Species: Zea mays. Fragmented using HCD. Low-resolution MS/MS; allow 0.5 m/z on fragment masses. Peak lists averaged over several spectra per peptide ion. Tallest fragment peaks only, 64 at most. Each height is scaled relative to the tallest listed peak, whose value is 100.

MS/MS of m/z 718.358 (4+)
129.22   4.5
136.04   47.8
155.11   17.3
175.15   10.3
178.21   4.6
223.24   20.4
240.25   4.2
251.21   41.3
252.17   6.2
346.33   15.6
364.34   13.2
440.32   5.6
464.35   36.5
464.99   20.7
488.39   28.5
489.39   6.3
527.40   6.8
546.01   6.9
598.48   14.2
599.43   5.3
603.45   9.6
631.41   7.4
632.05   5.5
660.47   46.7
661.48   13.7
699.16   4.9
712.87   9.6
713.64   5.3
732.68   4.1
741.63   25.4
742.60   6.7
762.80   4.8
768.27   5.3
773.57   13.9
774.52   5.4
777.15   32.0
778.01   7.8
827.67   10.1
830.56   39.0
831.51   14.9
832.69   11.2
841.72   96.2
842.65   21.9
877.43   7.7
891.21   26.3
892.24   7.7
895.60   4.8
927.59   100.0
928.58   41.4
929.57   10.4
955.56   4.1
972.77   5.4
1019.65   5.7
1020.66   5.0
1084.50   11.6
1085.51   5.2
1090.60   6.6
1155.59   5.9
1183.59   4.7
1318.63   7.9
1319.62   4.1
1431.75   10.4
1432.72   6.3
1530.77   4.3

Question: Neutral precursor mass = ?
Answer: The neutral mass is 2869.403 Da, from (m/z − 1.00728) × 4.

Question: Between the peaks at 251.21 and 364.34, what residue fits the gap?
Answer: The spacing comes out at 113.13. That corresponds to leucine or isoleucine (L/I), residue mass 113.08.

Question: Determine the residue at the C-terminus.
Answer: Arginine, written R.

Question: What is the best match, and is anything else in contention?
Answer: HLIYAPSLHNDYGAEVYPGIGDAIER
Confidence: 0.99

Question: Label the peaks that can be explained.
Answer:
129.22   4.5 [?]
136.04   47.8 [immonium Y]
155.11   17.3 [?]
175.15   10.3 [y1]
178.21   4.6 [?]
223.24   20.4 [a2]
240.25   4.2 [?]
251.21   41.3 [b2]
252.17   6.2 [?]
346.33   15.6 [b3-H2O]
364.34   13.2 [b3]
440.32   5.6 [?]
464.35   36.5 [y9^2]
464.99   20.7 [?]
488.39   28.5 [y4]
489.39   6.3 [y4 iso1]
527.40   6.8 [b4]
546.01   6.9 [y10^2]
598.48   14.2 [b5]
599.43   5.3 [b5 iso1]
603.45   9.6 [y5]
631.41   7.4 [b11^2]
632.05   5.5 [?]
660.47   46.7 [y6]
661.48   13.7 [y6 iso1]
699.16   4.9 [?]
712.87   9.6 [b12^2]
713.64   5.3 [?]
732.68   4.1 [?]
741.63   25.4 [b13^2]
742.60   6.7 [?]
762.80   4.8 [?]
768.27   5.3 [?]
773.57   13.9 [y7]
774.52   5.4 [y7 iso1]
777.15   32.0 [b14^2]
778.01   7.8 [?]
827.67   10.1 [?]
830.56   39.0 [y8]
831.51   14.9 [y8 iso1]
832.69   11.2 [?]
841.72   96.2 [b15^2]
842.65   21.9 [?]
877.43   7.7 [?]
891.21   26.3 [b16^2]
892.24   7.7 [?]
895.60   4.8 [b8]
927.59   100.0 [y9]
928.58   41.4 [y9 iso1]
929.57   10.4 [?]
955.56   4.1 [?]
972.77   5.4 [b17^2]
1019.65   5.7 [?]
1020.66   5.0 [?]
1084.50   11.6 [?]
1085.51   5.2 [?]
1090.60   6.6 [y10]
1155.59   5.9 [?]
1183.59   4.7 [?]
1318.63   7.9 [y12]
1319.62   4.1 [y12 iso1]
1431.75   10.4 [?]
1432.72   6.3 [?]
1530.77   4.3 [?]